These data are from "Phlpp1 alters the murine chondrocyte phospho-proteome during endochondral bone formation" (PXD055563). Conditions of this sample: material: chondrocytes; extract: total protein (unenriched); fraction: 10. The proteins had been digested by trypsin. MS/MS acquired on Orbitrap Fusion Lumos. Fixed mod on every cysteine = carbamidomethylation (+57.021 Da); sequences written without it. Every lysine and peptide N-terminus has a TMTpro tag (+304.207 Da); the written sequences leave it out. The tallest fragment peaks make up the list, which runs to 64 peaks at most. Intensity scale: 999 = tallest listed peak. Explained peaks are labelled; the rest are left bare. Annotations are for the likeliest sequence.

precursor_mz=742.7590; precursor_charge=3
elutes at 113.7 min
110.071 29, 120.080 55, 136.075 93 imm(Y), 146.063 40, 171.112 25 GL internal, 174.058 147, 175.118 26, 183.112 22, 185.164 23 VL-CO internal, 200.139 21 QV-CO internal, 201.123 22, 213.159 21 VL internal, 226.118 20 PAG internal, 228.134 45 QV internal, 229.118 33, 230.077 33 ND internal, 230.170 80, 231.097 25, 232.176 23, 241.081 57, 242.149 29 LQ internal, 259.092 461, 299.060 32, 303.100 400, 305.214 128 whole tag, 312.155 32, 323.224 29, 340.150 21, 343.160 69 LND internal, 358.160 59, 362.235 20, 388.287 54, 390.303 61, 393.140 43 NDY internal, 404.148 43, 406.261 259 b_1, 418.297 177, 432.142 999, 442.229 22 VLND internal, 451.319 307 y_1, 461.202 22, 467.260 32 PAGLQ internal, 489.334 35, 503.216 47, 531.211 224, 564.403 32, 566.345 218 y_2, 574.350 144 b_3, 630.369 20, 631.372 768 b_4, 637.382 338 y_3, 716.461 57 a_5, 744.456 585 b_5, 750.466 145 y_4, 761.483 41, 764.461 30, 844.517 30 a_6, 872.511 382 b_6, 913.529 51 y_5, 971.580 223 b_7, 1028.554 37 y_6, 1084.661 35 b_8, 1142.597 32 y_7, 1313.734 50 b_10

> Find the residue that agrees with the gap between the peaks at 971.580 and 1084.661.
A residue mass of 113.084, that of leucine or isoleucine (L/I), matches the observed gap of 113.081.

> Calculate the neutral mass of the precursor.
It comes to 2225.255 Da, via (m/z − 1.00728) × 3.

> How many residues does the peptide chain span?
It has 15 residues.

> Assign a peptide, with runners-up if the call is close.
TPAGLQVLNDYLADK
Match probability: 99%

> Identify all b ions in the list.
b1, b3, b4, b5, b6, b7, b8 and b10.